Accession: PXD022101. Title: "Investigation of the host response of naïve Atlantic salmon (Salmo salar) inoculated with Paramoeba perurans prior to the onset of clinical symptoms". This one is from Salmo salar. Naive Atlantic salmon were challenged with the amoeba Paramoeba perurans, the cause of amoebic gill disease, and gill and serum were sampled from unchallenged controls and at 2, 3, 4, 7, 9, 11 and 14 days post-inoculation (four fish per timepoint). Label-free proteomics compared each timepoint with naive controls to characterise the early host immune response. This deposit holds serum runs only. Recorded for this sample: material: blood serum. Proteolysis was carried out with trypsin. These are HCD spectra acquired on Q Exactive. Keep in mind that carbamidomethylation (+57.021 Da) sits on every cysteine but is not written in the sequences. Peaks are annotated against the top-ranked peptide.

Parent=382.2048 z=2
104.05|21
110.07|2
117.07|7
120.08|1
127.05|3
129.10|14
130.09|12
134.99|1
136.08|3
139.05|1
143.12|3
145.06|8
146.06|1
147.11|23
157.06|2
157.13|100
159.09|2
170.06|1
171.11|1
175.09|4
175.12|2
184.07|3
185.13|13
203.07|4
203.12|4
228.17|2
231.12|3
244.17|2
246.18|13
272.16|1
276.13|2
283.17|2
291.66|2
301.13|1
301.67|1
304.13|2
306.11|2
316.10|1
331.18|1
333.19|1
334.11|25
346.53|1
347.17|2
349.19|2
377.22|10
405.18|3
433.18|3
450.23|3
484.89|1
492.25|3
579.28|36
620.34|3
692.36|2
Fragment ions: 147.11 -> y1, 246.18 -> y2, 377.22 -> y3, 492.25 -> y4, 579.28 -> y5, 692.36 -> y6, 185.13 -> b2, 272.16 -> b3, 129.10 -> y1-H2O, 130.09 -> y1-NH3, 228.17 -> y2-H2O, 157.13 -> a2, 244.17 -> a3, 203.07 -> int. SD, 203.12 -> int. MV-CO, 231.12 -> int. MV, 316.10 -> int. SDM-H2O, 334.11 -> int. SDM, 433.18 -> int. SDMV, 104.05 -> Imm-M
Ranked matches: {"AISDMVK": "99%"}
Modified residues: none; Formula: C32H58N8O11S; Theoretical neutral mass: 762.3946 Da; Precursor error: +0.6 ppm; Precursor neutral mass: 762.395 Da